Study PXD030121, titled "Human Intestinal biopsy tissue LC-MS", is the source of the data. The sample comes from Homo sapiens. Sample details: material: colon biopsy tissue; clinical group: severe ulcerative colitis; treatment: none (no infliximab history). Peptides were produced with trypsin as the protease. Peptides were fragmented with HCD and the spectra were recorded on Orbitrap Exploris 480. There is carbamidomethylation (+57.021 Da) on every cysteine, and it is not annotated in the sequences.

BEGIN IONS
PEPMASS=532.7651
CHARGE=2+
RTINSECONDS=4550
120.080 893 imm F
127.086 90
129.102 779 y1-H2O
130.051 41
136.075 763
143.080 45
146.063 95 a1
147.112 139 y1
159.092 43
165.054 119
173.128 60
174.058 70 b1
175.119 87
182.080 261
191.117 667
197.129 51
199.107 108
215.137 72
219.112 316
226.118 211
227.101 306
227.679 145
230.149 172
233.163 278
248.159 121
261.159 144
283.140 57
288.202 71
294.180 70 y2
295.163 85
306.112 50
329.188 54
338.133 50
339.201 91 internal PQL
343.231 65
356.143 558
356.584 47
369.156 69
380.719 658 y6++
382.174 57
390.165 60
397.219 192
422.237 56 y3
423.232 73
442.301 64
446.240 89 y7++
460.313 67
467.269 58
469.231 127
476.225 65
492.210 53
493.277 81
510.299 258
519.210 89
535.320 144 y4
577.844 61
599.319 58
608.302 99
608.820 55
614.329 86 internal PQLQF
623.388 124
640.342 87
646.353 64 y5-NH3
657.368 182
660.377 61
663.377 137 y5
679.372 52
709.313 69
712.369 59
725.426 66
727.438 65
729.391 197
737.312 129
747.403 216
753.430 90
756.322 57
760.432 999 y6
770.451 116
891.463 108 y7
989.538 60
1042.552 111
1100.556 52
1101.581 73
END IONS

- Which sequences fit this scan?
  (ac)-MMPQLQFK (prob. 99%)